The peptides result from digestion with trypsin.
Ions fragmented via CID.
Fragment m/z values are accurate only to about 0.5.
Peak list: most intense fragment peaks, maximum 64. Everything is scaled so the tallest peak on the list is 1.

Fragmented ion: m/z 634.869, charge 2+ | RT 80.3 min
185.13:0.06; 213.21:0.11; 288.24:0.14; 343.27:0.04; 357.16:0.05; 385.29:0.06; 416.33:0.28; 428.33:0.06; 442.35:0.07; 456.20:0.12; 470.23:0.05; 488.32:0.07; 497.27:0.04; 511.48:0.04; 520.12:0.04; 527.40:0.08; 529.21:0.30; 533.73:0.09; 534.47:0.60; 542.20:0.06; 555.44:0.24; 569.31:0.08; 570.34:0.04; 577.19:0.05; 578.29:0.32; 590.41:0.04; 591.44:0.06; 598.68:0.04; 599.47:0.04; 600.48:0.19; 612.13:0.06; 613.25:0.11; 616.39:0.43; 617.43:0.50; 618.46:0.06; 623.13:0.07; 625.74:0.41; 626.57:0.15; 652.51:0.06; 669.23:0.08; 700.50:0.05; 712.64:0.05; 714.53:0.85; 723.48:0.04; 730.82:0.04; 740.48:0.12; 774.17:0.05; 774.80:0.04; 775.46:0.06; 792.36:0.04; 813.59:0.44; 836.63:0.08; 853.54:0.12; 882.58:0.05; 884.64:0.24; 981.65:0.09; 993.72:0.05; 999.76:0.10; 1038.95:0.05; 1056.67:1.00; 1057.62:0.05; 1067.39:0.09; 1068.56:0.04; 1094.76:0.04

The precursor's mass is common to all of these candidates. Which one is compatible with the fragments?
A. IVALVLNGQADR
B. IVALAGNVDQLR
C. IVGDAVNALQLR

C; IVGDAVNALQLR. The b and y ions that match come to 6 for A, 9 for B and 20 for C.

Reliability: secure, 99%
Ions assigned:
213.21 b2
288.24 y2
385.29 b4
416.33 y3
428.33 a5
456.20 b5
511.48 y4-H2O
527.40 a6
529.21 y10++
555.44 b6
578.29 y11++
600.48 y5
625.74 precursor-H2O++
652.51 b7-NH3
714.53 y6
723.48 b8-NH3
740.48 b8
813.59 y7
836.63 b9-NH3
853.54 b9
884.64 y8
981.65 b10
999.76 y9
1056.67 y10
1057.62 y10 isotope
1094.76 b11